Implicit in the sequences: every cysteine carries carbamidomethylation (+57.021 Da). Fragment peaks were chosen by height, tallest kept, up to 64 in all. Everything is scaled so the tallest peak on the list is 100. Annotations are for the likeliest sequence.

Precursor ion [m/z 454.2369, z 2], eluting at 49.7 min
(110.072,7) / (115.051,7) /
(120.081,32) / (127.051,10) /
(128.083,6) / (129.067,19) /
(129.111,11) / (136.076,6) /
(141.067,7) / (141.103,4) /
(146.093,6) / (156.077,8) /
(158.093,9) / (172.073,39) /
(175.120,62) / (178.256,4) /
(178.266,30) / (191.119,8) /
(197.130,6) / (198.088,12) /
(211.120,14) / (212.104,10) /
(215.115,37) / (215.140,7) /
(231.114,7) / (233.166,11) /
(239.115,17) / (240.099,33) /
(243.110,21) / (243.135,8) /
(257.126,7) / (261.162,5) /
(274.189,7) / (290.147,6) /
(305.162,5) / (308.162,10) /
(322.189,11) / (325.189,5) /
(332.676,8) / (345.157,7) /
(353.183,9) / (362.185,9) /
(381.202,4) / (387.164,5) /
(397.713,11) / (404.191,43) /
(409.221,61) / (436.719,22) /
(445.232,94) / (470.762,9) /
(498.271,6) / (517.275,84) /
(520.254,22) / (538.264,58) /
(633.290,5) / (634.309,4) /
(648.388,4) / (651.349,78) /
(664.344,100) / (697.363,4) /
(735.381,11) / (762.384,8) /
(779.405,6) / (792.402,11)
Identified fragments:
- 175.120: y1
- 322.189: y2
- 409.221: y3
- 538.264: y4
- 651.349: y5
- 779.405: y6
- 257.126: b2
- 158.093: y1-NH3
- 305.162: y2-NH3
- 520.254: y4-H2O
- 762.384: y6-NH3
- 381.202: y6-H2O^2+
- 239.115: b2-H2O
- 240.099: b2-NH3
- 353.183: b3-NH3
- 445.232: p-H2O^2+
- 215.140: internal-LE-CO
- 243.135: internal-LE
- 120.081: F immonium
Top hit: QQLESFR, high, 99%
Formula: C39H62N12O13
Theoretical neutral mass: 906.4559 Da
Explained intensity: 44%
Backbone bonds with an ion: 6 of 6
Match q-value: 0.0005
Source protein: Alanine racemase (alr, Q2KAA1)
Precursor neutral mass: 906.459 Da
Apparently also in the isolation window: GGGAFLNDR (2+, m/z 453.73): b2 115.051, b3 172.073, b4 243.110, y2 290.147, y3 404.191, y4 517.275, y5 664.344, y6 735.381, y7 792.402

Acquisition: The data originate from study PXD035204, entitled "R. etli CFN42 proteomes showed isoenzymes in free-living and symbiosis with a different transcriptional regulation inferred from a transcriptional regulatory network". Origin (species): Rhizobium etli CFN 42. Recorded for this sample: strain: CFN42; material: bacteroids from root nodules; setting: symbiosis with Phaseolus vulgaris; time: 18 days post-inoculation. Peptides were generated by digestion with trypsin. These are HCD spectra acquired on LTQ.